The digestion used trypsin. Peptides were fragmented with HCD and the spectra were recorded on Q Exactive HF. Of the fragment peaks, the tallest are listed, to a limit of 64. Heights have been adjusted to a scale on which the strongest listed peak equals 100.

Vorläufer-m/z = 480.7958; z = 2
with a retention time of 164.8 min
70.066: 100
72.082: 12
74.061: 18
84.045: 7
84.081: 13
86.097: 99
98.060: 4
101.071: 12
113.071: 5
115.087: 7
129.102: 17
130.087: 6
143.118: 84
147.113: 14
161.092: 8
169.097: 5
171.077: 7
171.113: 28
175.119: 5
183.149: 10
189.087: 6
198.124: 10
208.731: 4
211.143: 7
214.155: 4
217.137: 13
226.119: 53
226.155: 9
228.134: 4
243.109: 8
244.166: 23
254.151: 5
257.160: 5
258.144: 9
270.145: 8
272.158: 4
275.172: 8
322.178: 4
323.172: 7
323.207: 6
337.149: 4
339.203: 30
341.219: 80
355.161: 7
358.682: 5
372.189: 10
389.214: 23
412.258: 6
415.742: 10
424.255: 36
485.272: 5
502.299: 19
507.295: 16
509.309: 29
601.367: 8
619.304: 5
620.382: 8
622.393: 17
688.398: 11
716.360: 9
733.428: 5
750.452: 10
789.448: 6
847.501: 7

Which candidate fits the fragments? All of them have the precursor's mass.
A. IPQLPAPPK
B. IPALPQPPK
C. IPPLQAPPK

Candidate A, IPQLPAPPK.

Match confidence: 0.99
Peak identities: 70.066 (immonium P); 84.045 (immonium Q-NH3); 84.081 (immonium K-NH3); 86.097 (immonium L/I); 101.071 (immonium Q); 129.102 (y1-H2O); 130.087 (y1-NH3); 147.113 (y1); 169.097 (internal PA); 183.149 (a2); 198.124 (internal PQ-CO); 211.143 (b2); 226.119 (internal PQ); 226.155 (y2-H2O); 244.166 (y2); 322.178 (b3-NH3); 323.207 (y3-H2O); 339.203 (b3); 341.219 (y3); 412.258 (y4); 415.742 (y8-NH3++); 424.255 (y8++); 507.295 (internal PQLPA); 509.309 (y5); 620.382 (b6); 622.393 (y6); 733.428 (y7-NH3); 750.452 (y7); 847.501 (y8)
Apparently also in the isolation window: GLTSVINQK (2+), giving 171.113 (b2); 272.158 (b3); 275.172 (y2); 389.214 (y3); 502.299 (y4); 601.367 (y5); 688.398 (y6); 789.448 (y7)